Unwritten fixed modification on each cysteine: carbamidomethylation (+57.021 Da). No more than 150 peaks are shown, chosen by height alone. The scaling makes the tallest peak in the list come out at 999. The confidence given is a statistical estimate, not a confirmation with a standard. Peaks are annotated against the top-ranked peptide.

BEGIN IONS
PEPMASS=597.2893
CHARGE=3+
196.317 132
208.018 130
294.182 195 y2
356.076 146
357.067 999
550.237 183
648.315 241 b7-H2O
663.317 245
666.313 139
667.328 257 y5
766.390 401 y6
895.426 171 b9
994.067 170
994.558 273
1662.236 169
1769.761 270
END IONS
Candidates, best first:
1. GDVHASVQTEVQNMFK, 0.90
PTMs: none
Chemical formula: C76H120N22O26S
Calculated monoisotopic mass: 1788.8465 Da
Share of listed intensity explained: 31%
Cleavages seen: 4 of 15
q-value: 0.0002
Source protein: Splicing factor Cactin (cacn-1, G5EG14)
Protein positions: 284-299
Observed mass: 1788.846 Da
Residues the ladder does not order: G1-T9, Q12-M14, F15-K16

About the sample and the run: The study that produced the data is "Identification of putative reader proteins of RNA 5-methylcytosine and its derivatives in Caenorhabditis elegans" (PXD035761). Species of origin: Caenorhabditis elegans. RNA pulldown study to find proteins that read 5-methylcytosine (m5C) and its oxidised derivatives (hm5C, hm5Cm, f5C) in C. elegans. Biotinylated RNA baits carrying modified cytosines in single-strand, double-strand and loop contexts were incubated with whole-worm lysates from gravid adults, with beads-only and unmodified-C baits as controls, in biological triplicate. The sample: material: whole worm lysate, RNA bait pulldown; time: gravid adult; medium: NGM plates with E. coli HB101. The protein sample was treated with trypsin for digestion. Acquisition was done on Q Exactive. Peaks come from MaxQuant's processed lists, in which most multiply charged fragments are given as 1+.